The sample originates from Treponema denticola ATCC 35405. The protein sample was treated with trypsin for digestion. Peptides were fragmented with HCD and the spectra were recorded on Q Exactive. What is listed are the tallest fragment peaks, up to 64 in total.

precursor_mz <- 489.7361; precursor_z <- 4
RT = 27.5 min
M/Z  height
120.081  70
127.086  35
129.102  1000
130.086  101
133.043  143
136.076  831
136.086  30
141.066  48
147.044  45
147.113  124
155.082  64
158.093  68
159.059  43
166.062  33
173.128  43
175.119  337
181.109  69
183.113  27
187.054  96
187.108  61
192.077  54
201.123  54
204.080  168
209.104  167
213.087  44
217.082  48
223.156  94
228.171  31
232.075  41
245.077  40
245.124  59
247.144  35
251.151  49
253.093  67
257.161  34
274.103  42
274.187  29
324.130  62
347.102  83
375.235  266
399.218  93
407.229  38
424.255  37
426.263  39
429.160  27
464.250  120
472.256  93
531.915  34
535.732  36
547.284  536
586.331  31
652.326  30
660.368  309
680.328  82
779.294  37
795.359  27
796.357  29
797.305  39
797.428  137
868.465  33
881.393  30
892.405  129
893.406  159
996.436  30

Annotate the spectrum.
y1 +R = 175.119 | y2 +V = 274.187 | y3 +T = 375.235 | y5 +GD = 547.284 | y6 +I = 660.368 | y7 +H = 797.428 | y7(2+) = 399.218 | y8 +A = 868.465 | y14(3+) = 531.915 | y1-17 = 158.093 | y2-17 = 257.161 | y4-18 = 472.256 | b9-18(2+) = 535.732 | internal TV-28 = 173.128 | internal AH-28 = 181.109 | internal TV-18 = 183.113 | internal TV = 201.123 | internal AH = 209.104 | internal DT = 217.082 | internal HI-28 = 223.156 | internal DE = 245.077 | internal HI = 251.151 | internal HD = 253.093 | internal GDT = 274.103 | internal AHD = 324.130 | Imm-Y = 136.076

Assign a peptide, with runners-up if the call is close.
1) YKAHDEENTAHIGDTVR: 99%
Another precursor seems to contribute: C(cam)ADVKPDTDGPYK, 3+, precursor 489.23. Ions: y1 = 147.113 | b2 = 232.075 | b3 = 347.102 | y3 = 407.229 | y4 = 464.250 | y6 = 680.328 | y8 = 892.405